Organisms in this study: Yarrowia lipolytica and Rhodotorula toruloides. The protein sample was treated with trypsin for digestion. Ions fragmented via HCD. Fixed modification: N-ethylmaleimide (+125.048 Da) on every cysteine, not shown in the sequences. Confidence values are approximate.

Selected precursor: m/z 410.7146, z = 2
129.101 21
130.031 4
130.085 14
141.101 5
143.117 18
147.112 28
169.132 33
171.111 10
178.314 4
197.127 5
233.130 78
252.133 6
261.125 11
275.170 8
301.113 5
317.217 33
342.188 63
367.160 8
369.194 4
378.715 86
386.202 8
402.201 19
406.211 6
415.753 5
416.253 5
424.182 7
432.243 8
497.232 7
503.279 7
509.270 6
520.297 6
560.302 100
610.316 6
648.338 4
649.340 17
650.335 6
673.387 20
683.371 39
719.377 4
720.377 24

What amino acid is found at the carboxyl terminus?
Lysine [K].

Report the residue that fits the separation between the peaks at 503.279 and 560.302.
The gap is 57.023, which matches glycine (G), residue mass 57.021.

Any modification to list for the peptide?
Yes, the peptide is modified: oxidation on M1.

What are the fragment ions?
mz,ion
147.112,y1 +K
317.217,y3 +GL
432.243,y4 +D
503.279,y5 +A
560.302,y6 +G
673.387,y7 +L
261.125,b2 +M[+15.9949]L
129.101,y1-H2O
130.085,y1-NH3
197.127,b2-CH4SO
497.232,b6-CH4SO
610.316,b7-CH4SO
233.130,a2
378.715,precursor-CH4SO^2+
402.201,precursor-NH3^2+
301.113,internal GADG

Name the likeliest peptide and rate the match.
  M[+15.9949]LGADGLK | almost certain
Probable second peptide in the scan: VAEIMGAK [z=2] - b2 171.111, y3 275.170, y4 406.211, y6 648.338, y7 719.377